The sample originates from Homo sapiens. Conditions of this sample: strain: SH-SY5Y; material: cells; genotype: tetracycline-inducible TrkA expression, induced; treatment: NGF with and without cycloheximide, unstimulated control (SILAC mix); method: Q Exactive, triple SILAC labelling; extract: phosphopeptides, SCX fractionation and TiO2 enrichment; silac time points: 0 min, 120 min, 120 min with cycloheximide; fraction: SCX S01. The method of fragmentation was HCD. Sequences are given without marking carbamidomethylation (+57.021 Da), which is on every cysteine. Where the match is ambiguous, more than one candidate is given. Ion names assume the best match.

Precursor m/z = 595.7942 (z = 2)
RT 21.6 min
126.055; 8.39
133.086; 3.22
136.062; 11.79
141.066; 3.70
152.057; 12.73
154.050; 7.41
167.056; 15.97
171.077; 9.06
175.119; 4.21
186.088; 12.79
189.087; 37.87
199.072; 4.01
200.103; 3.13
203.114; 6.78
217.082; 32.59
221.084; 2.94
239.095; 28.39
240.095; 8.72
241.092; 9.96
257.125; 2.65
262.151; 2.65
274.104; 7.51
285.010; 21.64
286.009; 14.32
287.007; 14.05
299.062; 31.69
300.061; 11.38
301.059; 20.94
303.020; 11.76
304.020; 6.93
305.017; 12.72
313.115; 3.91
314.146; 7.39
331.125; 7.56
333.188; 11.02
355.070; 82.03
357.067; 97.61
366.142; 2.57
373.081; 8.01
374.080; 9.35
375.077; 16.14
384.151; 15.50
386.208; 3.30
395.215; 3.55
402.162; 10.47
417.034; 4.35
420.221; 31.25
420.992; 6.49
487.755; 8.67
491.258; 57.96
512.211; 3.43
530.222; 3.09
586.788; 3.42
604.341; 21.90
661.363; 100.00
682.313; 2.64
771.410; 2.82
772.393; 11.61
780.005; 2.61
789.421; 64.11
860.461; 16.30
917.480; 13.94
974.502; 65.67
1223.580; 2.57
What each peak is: {"175.12": "y1 +R", "262.15": "y2 +S", "333.19": "y3 +A", "420.22": "y4 +S", "491.26": "y5 +A", "604.34": "y6 +L", "661.36": "y7 +G", "789.42": "y8 +Q", "395.22": "y8^2+", "860.46": "y9 +A", "917.48": "y10 +G", "974.50": "y11 +G", "487.76": "y11^2+", "217.08": "b2 +SE", "274.10": "b3 +G", "331.13": "b4 +G", "402.16": "b5 +A", "530.22": "b6 +Q", "771.41": "y8-H2O", "772.39": "y8-NH3", "386.21": "y8-H2O^2+", "199.07": "b2-H2O", "313.12": "b4-H2O", "384.15": "b5-H2O", "512.21": "b6-H2O", "682.31": "b8-H2O", "189.09": "a2", "586.79": "prec-H2O^2+", "186.09": "int. QG", "200.10": "int. AQ", "257.13": "int. GAQ", "314.15": "int. GGAQ"}
Leading candidate: SEGGAQGLASASR (firm)
PTMs: none | Mass error: +4.3 ppm | Bond coverage: 11 of 12 | Protein's organism: Homo sapiens